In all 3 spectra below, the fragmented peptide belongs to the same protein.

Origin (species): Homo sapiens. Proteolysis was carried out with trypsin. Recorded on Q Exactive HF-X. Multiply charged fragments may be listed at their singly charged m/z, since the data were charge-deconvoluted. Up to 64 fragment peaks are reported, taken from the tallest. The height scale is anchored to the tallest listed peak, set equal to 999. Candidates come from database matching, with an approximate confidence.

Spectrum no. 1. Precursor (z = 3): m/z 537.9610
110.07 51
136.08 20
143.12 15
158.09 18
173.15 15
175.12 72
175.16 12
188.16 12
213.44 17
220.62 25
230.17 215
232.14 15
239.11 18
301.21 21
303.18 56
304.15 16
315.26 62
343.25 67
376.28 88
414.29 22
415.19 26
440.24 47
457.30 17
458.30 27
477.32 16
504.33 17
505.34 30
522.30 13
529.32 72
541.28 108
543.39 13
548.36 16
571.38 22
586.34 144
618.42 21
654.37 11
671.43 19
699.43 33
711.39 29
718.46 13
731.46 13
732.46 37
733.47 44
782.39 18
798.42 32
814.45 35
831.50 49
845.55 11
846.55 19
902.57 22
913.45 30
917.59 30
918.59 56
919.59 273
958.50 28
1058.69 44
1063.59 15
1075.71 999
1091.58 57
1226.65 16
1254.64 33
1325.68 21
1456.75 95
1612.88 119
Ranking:
1. [TMT6plex]-ALDGIN[Deamidated]SGITHAGR - 99%
Matched peaks:
- intact tag, 230.17
- b4+, 586.34
- y5+, 541.28
- y1+, 175.12
- b3+, 529.32
- y3+, 303.18
- immonium H, 110.07
- y4+, 440.24
- b6+, 814.45
- y8+, 798.42
- y9+, 913.45
- y7+, 711.39
- b8+, 958.50
- y4++, 220.62
- b2+, 414.29
- b1+, 301.21
- y1-NH3+, 158.09
- y2+, 232.14
- y6+, 654.37

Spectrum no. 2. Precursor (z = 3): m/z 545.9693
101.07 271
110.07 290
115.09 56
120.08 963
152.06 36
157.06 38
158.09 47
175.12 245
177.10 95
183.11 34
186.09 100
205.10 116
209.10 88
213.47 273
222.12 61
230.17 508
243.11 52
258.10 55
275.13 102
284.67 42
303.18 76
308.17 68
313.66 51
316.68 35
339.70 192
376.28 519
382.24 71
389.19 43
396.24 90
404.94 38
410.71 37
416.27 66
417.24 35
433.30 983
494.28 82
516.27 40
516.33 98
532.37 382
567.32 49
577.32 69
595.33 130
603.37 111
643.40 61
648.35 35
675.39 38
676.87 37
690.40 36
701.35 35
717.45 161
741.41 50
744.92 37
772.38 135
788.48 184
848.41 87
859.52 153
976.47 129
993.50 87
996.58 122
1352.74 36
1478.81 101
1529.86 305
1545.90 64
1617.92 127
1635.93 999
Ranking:
1. FGQGIHHAAGQVGK[TMT6plex] - 99%
Matched peaks:
- y2+, 433.30
- immonium F, 120.08
- y1+, 376.28
- intact tag, 230.17
- y3+, 532.37
- immonium H, 110.07
- immonium Q, 101.07
- y6+, 788.48
- y5+, 717.45
- y7+, 859.52
- b10+, 976.47
- y8+, 996.58
- b2+, 205.10
- int HH, 275.13
- int GQ, 186.09
- a2+, 177.10
- int HA, 209.10
- b8+, 848.41
- int GIH, 308.17
- y2-NH3+, 416.27
- y4-NH3+, 643.40
- int GQG, 243.11
- y9++, 567.32
- int GQ-CO, 158.09
- b7++, 389.19
- y13++, 744.92

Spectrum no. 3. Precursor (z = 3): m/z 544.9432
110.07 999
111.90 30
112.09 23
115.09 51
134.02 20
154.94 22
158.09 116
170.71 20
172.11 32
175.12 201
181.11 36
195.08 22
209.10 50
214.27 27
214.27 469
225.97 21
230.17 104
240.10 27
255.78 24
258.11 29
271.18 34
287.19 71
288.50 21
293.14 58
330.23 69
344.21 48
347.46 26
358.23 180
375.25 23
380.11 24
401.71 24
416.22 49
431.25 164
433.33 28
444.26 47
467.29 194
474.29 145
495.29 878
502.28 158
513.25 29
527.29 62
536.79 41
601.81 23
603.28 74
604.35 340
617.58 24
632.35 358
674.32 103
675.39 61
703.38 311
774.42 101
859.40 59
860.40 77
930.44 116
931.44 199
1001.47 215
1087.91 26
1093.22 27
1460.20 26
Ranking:
1. [TMT6plex]-GAHHAAGQAGNEAGR - 99%
Matched peaks:
- immonium H, 110.07
- b3+, 495.29
- b4+, 632.35
- a4+, 604.35
- b5+, 703.38
- y11+, 1001.47
- y1+, 175.12
- a3+, 467.29
- b2+, 358.23
- y1-NH3+, 158.09
- y10+, 930.44
- intact tag, 230.17
- y7+, 674.32
- b6+, 774.42
- y6+, 603.28
- b1+, 287.19
- a2+, 330.23
- a5+, 675.39
- y9+, 859.40
- y6-H2O++, 293.14
- int AH, 209.10
- b7++, 416.22
- int AH-CO, 181.11
- int EAG, 258.11
- int EAG-H2O, 240.10
- immonium R-NH3, 112.09

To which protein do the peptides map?
Suprabasin (SBSN, Q6UWP8).

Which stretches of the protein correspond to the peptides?
ALDGINSGITHAGR (50-63), FGQGIHHAAGQVGK (224-237), GAHHAAGQAGNEAGR (245-259).

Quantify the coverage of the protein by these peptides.
43 of 590 residues; coverage 7%.